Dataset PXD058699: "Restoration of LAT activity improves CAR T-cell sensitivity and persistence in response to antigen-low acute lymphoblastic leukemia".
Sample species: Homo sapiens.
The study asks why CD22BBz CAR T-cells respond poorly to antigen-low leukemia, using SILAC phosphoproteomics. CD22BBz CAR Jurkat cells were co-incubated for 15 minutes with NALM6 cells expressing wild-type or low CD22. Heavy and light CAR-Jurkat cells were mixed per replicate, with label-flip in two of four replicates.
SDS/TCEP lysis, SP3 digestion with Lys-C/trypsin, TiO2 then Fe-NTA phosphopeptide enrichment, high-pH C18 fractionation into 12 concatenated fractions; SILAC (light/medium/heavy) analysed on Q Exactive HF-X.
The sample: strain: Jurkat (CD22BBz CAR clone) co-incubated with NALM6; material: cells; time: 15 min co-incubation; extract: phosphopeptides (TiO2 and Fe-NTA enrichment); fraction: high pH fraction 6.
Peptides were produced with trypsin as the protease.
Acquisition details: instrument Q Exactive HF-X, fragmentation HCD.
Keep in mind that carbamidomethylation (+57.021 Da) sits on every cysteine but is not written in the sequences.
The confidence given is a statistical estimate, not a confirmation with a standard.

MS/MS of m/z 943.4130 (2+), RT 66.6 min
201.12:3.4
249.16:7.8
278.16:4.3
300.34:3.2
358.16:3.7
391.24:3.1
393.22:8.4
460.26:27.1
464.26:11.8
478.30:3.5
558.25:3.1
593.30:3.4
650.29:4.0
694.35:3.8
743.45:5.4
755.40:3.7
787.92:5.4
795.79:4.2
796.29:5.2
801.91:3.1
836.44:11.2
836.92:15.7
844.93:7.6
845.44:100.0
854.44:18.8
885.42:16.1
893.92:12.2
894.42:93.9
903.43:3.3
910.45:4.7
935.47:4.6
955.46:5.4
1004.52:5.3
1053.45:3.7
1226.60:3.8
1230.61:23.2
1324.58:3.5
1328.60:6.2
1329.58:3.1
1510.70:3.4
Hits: {"DR(+6)LS(ph)PES(ph)QLTEAPDR(+6)": 0.95}
Precursor mass error: +3.0 ppm
Backbone bonds with an ion: 7 of 14
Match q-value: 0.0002
Species: Homo sapiens
What each peak is:
ion	m/z
b2	278.16
b3	391.24
y3	393.22
b4-H3PO4	460.26
y4	464.26
b4	558.25
y5	593.30
y6	694.35
y14-H3PO4²⁺	836.92
parent-H3PO4²⁺	894.42
y9-H3PO4	1004.52
y11-H3PO4	1230.61
b11-H3PO4	1324.58
y11	1328.60
y13-H3PO4	1510.70